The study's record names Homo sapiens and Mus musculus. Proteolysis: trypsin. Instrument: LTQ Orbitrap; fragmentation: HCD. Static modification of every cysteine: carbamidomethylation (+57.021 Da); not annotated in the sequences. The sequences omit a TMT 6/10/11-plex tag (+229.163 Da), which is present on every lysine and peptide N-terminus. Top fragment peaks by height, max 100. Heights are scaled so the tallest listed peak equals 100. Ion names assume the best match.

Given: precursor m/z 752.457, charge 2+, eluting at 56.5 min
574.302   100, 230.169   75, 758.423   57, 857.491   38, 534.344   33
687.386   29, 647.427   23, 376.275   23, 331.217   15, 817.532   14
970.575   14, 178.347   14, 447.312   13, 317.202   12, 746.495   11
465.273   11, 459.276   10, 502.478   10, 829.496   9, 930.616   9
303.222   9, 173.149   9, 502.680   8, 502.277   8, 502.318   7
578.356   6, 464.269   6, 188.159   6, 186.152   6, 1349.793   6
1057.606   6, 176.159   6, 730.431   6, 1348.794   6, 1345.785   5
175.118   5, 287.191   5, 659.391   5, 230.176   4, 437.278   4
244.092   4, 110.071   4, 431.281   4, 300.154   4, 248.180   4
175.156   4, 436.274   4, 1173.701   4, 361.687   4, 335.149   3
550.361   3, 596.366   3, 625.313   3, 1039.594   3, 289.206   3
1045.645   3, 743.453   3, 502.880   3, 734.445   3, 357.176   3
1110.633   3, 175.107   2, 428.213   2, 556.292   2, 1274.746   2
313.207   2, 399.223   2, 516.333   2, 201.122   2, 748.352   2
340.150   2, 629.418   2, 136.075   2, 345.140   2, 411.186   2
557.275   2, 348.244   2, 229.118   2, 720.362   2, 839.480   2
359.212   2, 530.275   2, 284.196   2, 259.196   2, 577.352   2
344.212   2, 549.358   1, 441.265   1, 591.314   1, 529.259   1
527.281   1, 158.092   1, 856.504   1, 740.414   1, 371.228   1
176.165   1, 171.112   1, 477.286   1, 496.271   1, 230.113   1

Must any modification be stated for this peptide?
No, there is none to report.

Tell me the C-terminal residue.
K, lysine.

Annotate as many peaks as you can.
m/z 574.302: b3
m/z 230.169: intact tag
m/z 758.423: b5
m/z 857.491: b6
m/z 534.344: y3
m/z 687.386: b4
m/z 647.427: y4
m/z 376.275: y1
m/z 331.217: b1
m/z 817.532: y6
m/z 970.575: b7
m/z 447.312: y2
m/z 746.495: y5
m/z 459.276: b2
m/z 829.496: a6
m/z 930.616: y7
m/z 303.222: a1
m/z 1057.606: b8
m/z 730.431: a5
m/z 659.391: a4
m/z 244.092: int QD
m/z 431.281: a2
m/z 300.154: int DIA
m/z 1173.701: y9
m/z 1039.594: b8-H2O
m/z 1045.645: y8
m/z 743.453: precursor-H2O^2
m/z 357.176: int QDI
m/z 1110.633: b9-H2O
m/z 428.213: int QDIA
m/z 556.292: b3-H2O
m/z 399.223: int DIAV
m/z 516.333: y3-H2O
m/z 201.122: int IS
m/z 629.418: y4-H2O
m/z 557.275: b3-NH3
m/z 229.118: int DI
m/z 839.480: b6-H2O
m/z 284.196: int IAV
m/z 441.265: b2-H2O
m/z 740.414: b5-H2O
m/z 371.228: int AVIS
m/z 171.112: int AV

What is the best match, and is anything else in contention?
TQDIAVISAK, probability 99%

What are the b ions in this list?
b1, b2, b3, b4, b5, b6, b7 and b8.